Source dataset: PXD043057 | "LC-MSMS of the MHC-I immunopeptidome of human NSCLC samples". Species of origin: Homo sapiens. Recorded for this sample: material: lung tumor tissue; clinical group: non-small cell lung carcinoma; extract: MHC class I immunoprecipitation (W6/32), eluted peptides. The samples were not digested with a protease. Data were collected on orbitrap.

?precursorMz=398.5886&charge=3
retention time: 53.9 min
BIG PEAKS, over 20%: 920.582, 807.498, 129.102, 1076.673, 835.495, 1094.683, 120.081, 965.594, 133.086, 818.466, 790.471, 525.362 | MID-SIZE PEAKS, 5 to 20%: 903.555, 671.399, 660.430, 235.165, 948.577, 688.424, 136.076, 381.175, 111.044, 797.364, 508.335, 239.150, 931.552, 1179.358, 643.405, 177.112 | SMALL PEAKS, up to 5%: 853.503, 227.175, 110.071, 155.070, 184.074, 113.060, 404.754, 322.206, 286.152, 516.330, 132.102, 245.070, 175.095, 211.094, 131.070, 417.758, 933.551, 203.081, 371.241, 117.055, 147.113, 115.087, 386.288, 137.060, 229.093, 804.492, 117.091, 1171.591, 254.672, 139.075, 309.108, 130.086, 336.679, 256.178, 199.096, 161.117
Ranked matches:
- VRLRYFLKV	0.99
Modifications: none; Protein match: Vacuolar protein sorting-associated protein 26A (VPS26A, O75436); Residues: 126-134; Measured neutral mass: 1192.744 Da
Ions assigned:
920.58 → a(7)
807.50 → a(6)
1076.67 → b(8)
835.50 → b(6)
1094.68 → y(8)
120.08 → b(2)-NH3(2+)
818.47 → b(6)-NH3
525.36 → b(4)
671.40 → b(5)-NH3
660.43 → a(5)
948.58 → b(7)
688.42 → b(5)
136.08 → Y immonium
508.34 → b(4)-NH3
239.15 → b(2)-NH3
931.55 → b(7)-NH3
254.67 → b(4)-NH3(2+)
256.18 → b(2)